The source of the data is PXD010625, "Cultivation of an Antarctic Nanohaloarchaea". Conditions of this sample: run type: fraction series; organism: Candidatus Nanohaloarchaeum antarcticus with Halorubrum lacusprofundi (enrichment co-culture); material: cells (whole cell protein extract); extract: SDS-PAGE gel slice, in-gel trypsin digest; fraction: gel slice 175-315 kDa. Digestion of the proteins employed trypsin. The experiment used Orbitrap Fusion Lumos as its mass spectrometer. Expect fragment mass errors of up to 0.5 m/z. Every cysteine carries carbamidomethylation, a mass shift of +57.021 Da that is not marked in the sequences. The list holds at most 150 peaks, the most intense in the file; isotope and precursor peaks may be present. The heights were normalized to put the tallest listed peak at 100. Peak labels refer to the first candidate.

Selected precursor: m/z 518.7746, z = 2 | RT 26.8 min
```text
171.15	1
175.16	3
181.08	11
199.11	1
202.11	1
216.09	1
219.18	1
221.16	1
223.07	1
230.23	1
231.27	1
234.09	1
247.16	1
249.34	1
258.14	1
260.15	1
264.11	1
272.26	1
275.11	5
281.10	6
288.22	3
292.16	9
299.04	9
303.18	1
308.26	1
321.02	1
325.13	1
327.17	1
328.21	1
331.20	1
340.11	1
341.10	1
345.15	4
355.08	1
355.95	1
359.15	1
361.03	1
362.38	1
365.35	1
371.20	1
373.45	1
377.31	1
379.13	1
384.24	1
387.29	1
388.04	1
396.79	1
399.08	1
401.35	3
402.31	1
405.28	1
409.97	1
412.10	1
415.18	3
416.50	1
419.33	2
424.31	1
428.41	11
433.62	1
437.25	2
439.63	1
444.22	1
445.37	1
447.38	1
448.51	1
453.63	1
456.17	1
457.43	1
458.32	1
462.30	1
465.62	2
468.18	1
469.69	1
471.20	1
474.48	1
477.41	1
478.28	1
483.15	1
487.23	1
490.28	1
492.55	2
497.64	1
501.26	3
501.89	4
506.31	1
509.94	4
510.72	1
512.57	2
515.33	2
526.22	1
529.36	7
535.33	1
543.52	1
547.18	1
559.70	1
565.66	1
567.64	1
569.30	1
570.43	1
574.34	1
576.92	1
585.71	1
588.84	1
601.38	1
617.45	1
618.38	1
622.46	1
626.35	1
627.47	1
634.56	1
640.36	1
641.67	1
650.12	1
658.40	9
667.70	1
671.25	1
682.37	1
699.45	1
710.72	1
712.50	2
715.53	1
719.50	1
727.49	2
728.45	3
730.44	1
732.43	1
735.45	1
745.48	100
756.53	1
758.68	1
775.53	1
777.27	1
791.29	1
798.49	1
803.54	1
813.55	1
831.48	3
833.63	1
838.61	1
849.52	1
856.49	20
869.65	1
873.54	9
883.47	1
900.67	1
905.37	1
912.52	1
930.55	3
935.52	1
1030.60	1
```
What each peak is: 175.16 (y1 +R), 288.22 (y2 +L), 401.35 (y3 +L), 529.36 (y4 +Q), 658.40 (y5 +E), 745.48 (y6 +S), 873.54 (y7 +Q), 437.25 (y7^2), 292.16 (b2 +YQ), 728.45 (y6-NH3), 856.49 (y7-NH3), 428.41 (y7-H2O^2), 275.11 (b2-NH3), 509.94 (precursor-H2O^2), 402.31 (y3 13C)
Sequence: YQSEQLLR
Confidence: confident
Next best: -
PTMs: none; Formula: C45H73N13O15; Calculated mass: 1035.5349 Da; Bonds covered: 7 of 7; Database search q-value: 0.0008; Neutral mass: 1035.535 Da